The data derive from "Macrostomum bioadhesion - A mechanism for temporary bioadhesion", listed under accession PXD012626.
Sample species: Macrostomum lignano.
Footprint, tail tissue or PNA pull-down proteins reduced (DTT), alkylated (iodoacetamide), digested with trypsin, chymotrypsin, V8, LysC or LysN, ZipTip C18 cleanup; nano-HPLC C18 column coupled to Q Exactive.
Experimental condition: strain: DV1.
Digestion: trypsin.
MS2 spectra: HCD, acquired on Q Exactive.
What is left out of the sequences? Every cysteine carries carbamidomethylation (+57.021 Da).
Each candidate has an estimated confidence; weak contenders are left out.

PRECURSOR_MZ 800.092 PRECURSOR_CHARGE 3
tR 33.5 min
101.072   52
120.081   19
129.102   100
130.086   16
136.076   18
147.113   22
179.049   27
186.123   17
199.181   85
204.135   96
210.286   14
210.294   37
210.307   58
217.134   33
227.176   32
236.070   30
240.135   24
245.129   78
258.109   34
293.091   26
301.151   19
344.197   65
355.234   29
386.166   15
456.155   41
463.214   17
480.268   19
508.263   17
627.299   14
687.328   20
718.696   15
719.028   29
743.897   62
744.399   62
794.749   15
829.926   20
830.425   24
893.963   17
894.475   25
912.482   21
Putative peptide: LIQEQKGDPNSTIIRELGSDGK
Probability correct: 0.90
Modified residues: none; Bond coverage: 8 of 21; Order not shown by the fragments: E4-Q5, G7-D8, P9-L17, G18-D20
Explained peaks:
101.072   52 = immonium Q
120.081   19 = ?
129.102   100 = y1-H2O
130.086   16 = y1-NH3
136.076   18 = ?
147.113   22 = y1
179.049   27 = ?
186.123   17 = y2-H2O
199.181   85 = a2
204.135   96 = y2
210.286   14 = ?
210.294   37 = ?
210.307   58 = ?
217.134   33 = ?
227.176   32 = b2
236.070   30 = ?
240.135   24 = ?
245.129   78 = ?
258.109   34 = ?
293.091   26 = ?
301.151   19 = y3-H2O
344.197   65 = ?
355.234   29 = b3
386.166   15 = int(QEQ)
456.155   41 = ?
463.214   17 = y5
480.268   19 = ?
508.263   17 = ?
627.299   14 = ?
687.328   20 = y7-H2O
718.696   15 = ?
719.028   29 = ?
743.897   62 = y14(2+)
744.399   62 = y14(2+) isotope
794.749   15 = ?
829.926   20 = y16(2+)
830.425   24 = y16(2+) isotope
893.963   17 = y17(2+)
894.475   25 = b8-H2O
912.482   21 = b8